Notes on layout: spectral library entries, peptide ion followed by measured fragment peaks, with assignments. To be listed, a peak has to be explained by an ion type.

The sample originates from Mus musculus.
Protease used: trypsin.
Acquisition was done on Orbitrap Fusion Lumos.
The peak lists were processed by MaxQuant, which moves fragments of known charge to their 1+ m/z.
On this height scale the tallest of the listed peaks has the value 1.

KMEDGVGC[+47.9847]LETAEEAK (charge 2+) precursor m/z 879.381
  129.102[0.22] "y1-H2O"
  130.086[0.03] "y1-NH3"
  147.113[0.11] "y1"
  218.149[0.19] "y2"
  260.142[0.03] "b2"
  329.181[0.11] "y3-H2O"
  347.192[0.24] "y3"
  389.184[0.20] "b3"
  458.222[0.05] "y4-H2O"
  476.234[0.41] "y4"
  504.211[0.24] "b4"
  529.262[0.04] "y5-H2O"
  547.271[0.62] "y5"
  561.231[0.05] "b5"
  632.309[0.03] "a6"
  642.293[0.06] "b6-H2O"
  648.319[0.85] "y6"
  660.301[0.37] "b6"
  699.314[0.04] "b7-H2O"
  717.323[0.21] "b7"
  759.347[0.13] "y7-H2O"
  777.361[1.00] "y7"
  868.315[0.03] "b8"
  872.434[0.03] "y8-H2O"
  890.445[0.47] "y8"
  963.389[0.03] "b9-H2O"
  981.398[0.14] "b9"
  1041.440[0.14] "y9"
  1080.452[0.03] "y10-H2O"
  1092.423[0.03] "b10-H2O"
  1098.455[0.12] "y10"
  1110.440[0.06] "b10"
  1254.545[0.06] "y12"
  1282.520[0.03] "b12"
  1369.572[0.07] "y13"
Confidence in the match: highly likely, 90%